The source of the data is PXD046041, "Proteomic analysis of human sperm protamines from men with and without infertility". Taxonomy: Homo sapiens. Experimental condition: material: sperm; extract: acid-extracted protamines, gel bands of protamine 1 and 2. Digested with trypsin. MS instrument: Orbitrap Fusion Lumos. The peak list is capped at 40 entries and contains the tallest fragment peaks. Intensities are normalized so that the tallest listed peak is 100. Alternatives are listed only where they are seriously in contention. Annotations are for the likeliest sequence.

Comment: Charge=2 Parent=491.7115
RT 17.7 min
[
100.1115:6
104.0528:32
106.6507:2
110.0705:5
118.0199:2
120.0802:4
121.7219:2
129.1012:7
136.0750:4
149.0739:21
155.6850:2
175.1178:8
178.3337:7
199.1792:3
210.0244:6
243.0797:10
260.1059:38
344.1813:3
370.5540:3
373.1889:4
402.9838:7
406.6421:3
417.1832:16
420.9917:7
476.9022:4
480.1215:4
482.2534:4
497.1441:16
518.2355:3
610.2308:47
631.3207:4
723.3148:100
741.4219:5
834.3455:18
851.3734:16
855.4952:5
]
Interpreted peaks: 723.3148 y5 | 610.2308 y4 | 260.1059 b2 | 104.0528 imm(M) | 834.3455 y6-NH3 | 851.3734 y6 | 497.1441 y3 | 243.0797 b2-NH3 | 175.1178 y1 | 480.1215 y3-NH3 | 373.1889 b3
Assignment: MQIIC(cm)C(cm)R (99%)
Modifications: carboxymethylation on C5 and carboxymethylation on C6
Molecular formula: C38H67N11O13S3
Theoretical neutral mass: 981.4082 Da
Error: +0.3 ppm
From protein: Acrosomal protein SP-10 (ACRV1, P26436)
Protein positions: 251-257
Taxon: Homo sapiens
Precursor neutral mass: 981.408 Da
Residues the ladder does not order: none